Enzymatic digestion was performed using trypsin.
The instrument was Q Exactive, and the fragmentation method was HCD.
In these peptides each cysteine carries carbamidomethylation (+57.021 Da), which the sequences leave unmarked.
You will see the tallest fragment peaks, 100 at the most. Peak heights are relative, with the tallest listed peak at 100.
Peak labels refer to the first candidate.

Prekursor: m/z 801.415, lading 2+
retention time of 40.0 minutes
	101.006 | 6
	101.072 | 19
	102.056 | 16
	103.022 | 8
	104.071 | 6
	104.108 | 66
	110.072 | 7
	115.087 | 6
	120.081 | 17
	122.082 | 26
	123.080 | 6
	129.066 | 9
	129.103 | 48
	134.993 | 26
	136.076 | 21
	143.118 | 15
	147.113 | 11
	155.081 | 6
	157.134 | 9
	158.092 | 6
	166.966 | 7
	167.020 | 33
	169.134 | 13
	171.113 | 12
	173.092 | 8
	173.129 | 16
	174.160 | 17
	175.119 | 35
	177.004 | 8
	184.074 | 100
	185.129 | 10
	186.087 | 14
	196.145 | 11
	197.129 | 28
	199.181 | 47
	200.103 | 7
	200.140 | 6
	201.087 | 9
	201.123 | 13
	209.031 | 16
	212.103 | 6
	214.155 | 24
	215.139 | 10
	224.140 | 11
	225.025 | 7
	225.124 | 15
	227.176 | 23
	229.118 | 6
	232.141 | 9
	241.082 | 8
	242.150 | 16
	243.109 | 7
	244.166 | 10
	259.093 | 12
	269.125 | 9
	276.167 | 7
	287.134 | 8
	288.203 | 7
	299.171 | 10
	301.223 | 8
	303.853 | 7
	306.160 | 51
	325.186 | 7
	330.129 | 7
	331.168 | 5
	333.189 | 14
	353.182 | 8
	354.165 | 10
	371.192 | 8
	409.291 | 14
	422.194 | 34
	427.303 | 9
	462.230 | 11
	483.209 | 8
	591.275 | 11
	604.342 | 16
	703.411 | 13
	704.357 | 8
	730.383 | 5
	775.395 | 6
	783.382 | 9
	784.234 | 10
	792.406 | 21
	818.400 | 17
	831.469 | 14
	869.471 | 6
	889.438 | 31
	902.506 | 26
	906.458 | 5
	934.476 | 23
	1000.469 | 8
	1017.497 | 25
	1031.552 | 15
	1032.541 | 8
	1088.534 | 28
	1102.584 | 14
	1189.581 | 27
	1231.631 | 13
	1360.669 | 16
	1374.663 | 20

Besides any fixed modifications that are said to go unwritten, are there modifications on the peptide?
No reportable modification.

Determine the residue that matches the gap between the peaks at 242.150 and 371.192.
They sit 129.042 apart, and that matches glutamate (E) (residue mass 129.043).

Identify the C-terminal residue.
It is arginine (R).

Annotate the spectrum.
175.119 = y1, 902.506 = y8, 214.155 = a2, 792.406 = prec-H2O++, 101.072 = a1, 102.056 = imm. E, 242.150 = b2, 1360.669 = y12, 604.342 = y5, 1031.552 = y9, 225.124 = b2-NH3, 831.469 = y7, 1102.584 = y10, 1231.631 = y11, 703.411 = y6, 224.140 = b2-H2O, 354.165 = b3-NH3, 299.171 = int AQV, 483.209 = b4-NH3, 371.192 = b3, 353.182 = b3-H2O, 276.167 = y2, 330.129 = int EEA, 158.092 = y1-NH3

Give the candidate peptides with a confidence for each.
QLEEAEAQVSQLTR
P(correct): 0.99
Could also be: none

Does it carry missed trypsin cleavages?
None were missed.

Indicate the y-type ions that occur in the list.
y1, y2, y5, y6, y7, y8, y9, y10, y11 and y12.

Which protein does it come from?
Paramyosin (A0A1I8JI03), residues 1316 to 1329 (not unique: other genes encoding it, 3).